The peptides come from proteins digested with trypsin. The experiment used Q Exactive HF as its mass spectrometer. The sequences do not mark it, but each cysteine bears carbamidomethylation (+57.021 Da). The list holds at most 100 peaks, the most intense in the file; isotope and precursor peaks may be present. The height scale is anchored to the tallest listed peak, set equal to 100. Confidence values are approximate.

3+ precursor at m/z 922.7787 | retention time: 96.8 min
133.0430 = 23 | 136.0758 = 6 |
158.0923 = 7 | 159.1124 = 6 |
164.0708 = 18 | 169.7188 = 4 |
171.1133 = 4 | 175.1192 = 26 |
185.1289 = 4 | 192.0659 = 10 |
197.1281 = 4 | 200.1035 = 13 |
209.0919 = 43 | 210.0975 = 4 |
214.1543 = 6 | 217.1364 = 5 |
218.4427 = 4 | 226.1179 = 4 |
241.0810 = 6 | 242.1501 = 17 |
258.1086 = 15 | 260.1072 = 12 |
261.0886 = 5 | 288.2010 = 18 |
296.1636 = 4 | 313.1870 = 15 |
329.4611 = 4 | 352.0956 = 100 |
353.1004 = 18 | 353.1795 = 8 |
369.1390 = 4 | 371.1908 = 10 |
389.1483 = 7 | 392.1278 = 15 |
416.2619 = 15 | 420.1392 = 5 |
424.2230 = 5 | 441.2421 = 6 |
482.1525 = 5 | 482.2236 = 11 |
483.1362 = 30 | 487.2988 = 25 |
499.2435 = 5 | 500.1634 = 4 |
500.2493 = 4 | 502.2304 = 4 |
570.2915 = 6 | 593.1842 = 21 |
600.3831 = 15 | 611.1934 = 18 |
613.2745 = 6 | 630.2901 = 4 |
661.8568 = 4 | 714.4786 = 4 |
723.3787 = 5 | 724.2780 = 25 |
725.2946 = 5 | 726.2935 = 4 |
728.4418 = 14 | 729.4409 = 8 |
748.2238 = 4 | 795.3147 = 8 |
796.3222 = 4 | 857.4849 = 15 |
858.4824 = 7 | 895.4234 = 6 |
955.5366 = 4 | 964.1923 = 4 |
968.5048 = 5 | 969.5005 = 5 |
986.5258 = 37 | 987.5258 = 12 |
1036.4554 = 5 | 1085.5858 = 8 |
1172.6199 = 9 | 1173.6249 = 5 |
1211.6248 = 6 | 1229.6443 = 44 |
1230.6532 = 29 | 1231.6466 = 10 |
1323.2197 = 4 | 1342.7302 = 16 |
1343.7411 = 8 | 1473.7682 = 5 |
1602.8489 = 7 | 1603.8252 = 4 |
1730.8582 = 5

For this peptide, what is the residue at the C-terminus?
Arginine, i.e. R.

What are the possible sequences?
(+27.99)-YCMQLAQIQEMIGSVEEQLAQLR
Certainty: very likely

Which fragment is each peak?
175.12 [y1] | 288.20 [y2] | 416.26 [y3] | 487.30 [y4] | 600.38 [y5] | 728.44 [y6] | 857.48 [y7] | 986.53 [y8] | 1085.59 [y9] | 1172.62 [y10] | 1229.64 [y11] | 1342.73 [y12] | 1473.77 [y13] | 1730.86 [y15] | 192.07 [b1] | 352.10 [b2] | 483.14 [b3] | 611.19 [b4] | 724.28 [b5] | 795.31 [b6] | 1036.46 [b8] | 158.09 [y1-NH3] | 968.50 [y8-H2O] | 969.50 [y8-NH3] | 1211.62 [y11-H2O] | 593.18 [b4-H2O] | 164.07 [a1] | 171.11 [int. IG] | 185.13 [int. LA] | 200.10 [int. AQ] | 214.15 [int. QL-CO] | 242.15 [int. QL] | 258.11 [int. QE] | 260.11 [int. MQ] | 261.09 [int. EM] | 313.19 [int. QLA] | 353.18 [int. IQE-H2O] | 371.19 [int. IQE] | 389.15 [int. QEM] | 420.14 [int. CMQ] | 441.24 [int. QLAQ] | 502.23 [int. IQEM] | 133.04 [immonium C(cam)] | 136.08 [immonium Y] | 353.10 [b2 13C] | 729.44 [y6 13C] | 796.32 [b6 13C] | 858.48 [y7 13C] | 987.53 [y8 13C] | 1173.62 [y10 13C] | 1230.65 [y11 13C] | 1231.65 [y11 13C2] | 1343.74 [y12 13C]

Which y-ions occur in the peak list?
y1, y2, y3, y4, y5, y6, y7, y8, y9, y10, y11, y12, y13 and y15.

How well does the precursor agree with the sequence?
The calculated m/z equals 922.7802; accordingly, the error equals -1.6 ppm.